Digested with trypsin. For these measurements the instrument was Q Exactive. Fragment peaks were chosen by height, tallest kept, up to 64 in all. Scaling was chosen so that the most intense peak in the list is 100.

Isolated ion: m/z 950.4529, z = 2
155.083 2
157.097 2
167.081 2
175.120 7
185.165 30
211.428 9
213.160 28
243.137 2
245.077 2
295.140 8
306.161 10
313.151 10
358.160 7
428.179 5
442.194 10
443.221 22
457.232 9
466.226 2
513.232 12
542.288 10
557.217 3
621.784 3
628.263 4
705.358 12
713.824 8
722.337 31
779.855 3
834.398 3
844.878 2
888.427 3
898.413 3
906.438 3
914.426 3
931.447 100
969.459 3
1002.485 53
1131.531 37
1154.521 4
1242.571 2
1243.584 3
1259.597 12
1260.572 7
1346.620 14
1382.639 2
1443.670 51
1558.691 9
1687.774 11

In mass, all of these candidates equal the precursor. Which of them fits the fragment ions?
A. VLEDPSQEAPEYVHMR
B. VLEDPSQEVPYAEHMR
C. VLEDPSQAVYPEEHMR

A, namely VLEDPSQEAPEYVHMR.

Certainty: high, 99%
Peak identities: y7 (931.447) | y8 (1002.485) | y12 (1443.670) | y9 (1131.531) | y12^2 (722.337) | a2 (185.165) | b2 (213.160) | y3 (443.221) | y11 (1346.620) | y5 (705.358) | int(PSQEA) (513.232) | y10 (1259.597) | int(PSQE) (442.194) | y2 (306.161) | y4 (542.288) | int(PSQ) (313.151) | b4 (457.232) | y13 (1558.691) | int(PSQ-H2O) (295.140) | y12-NH3^2 (713.824) | int(LED) (358.160) | y1 (175.120) | int(DPSQ) (428.179) | y10-NH3^2 (621.784) | b8 (898.413) | y13^2 (779.855) | y7-NH3 (914.426) | b9 (969.459) | y6 (834.398) | y10-NH3 iso1 (1243.584) | y10-NH3 (1242.571) | int(ED) (245.077) | int(LE) (243.137)